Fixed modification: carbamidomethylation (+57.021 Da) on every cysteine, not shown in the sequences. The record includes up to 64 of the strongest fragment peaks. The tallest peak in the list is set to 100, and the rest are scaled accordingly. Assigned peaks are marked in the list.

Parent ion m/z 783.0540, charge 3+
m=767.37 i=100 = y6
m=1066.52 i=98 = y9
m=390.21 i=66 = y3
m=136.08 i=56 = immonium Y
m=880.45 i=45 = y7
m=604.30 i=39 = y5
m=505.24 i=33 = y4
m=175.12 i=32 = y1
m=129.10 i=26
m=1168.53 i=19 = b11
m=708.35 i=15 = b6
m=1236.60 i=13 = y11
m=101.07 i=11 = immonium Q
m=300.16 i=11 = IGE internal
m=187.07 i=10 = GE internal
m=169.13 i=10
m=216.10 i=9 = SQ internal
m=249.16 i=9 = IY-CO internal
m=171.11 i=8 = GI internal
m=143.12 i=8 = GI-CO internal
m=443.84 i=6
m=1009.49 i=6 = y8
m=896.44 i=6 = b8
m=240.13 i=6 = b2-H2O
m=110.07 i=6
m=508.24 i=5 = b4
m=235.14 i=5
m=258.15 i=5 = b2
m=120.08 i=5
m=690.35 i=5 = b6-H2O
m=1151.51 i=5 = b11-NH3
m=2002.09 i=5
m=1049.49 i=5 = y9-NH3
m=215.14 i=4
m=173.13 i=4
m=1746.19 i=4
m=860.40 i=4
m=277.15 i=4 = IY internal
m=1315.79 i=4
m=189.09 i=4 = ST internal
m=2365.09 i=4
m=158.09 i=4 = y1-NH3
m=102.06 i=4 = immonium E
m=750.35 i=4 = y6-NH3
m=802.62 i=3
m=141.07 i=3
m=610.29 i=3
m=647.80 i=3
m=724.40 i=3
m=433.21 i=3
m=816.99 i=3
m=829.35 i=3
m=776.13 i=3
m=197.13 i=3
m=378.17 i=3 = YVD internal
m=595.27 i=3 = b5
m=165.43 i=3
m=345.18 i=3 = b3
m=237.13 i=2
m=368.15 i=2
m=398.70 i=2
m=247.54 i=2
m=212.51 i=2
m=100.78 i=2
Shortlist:
1) KESYSISTSQGIGEIYVDSQR | 0.99
PTMs: none
Molecular formula: C100H159N27O38
Monoisotopic mass: 2346.1339 Da
Backbone bonds with an ion: 16 of 20
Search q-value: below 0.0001
Observed mass: 2346.140 Da

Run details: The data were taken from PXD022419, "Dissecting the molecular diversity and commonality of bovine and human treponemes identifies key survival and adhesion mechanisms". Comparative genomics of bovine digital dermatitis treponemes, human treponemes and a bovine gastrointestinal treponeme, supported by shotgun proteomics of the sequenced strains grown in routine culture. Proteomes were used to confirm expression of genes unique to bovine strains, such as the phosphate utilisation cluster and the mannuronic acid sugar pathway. Sample details: material: cell pellet. The sample was digested using trypsin. Which instrument? Q Exactive.